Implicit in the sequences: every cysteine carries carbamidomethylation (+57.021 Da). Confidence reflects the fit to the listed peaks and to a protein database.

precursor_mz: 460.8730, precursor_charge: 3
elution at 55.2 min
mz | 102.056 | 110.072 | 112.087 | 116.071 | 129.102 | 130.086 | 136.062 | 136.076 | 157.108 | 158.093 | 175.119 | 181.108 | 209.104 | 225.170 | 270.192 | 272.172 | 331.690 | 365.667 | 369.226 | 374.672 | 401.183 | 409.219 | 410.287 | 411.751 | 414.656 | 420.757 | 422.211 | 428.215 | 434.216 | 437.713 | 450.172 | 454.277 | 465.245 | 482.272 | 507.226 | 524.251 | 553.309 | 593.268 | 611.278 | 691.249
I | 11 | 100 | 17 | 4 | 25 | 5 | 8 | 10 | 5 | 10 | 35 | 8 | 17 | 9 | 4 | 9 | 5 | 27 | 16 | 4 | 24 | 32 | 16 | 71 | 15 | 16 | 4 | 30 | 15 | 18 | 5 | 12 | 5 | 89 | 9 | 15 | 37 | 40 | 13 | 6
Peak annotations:
110.072,imm. H
112.087,imm. R-NH3
136.076,imm. Y
157.108,y1-H2O
158.093,y1-NH3
175.119,y1
181.108,AH-CO internal
209.104,AH internal
270.192,b2
365.667,y6-H3PO4^2
401.183,y7-H3PO4^2
409.219,y3
414.656,y6^2
428.215,precursor-H3PO4^3
437.713,b8-H3PO4^2
450.172,y7^2
454.277,a4
465.245,b4-NH3
482.272,b4
507.226,y4-NH3
524.251,y4
553.309,b5
593.268,y5-H3PO4
691.249,y5
Interpretation: RLPDAHS[+79.9663]DYAR 99%
PTMs: phosphorylation on S7
Formula: C55H86N19O21P
Calculated mass: 1379.5983 Da
Bonds covered: 7 of 10
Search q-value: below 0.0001
From protein: RNA-binding protein 14 (RBM14, Q96PK6)
Location: 637-647
Organism: Homo sapiens
Stretches of unproven order: R1-L2, P3-D4, Y9-A10

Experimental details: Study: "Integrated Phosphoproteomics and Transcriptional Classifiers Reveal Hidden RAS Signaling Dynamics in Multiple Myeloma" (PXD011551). Sampled organism(s): Homo sapiens. Digestion enzyme: trypsin. How were the spectra acquired? On Q Exactive Plus, using HCD.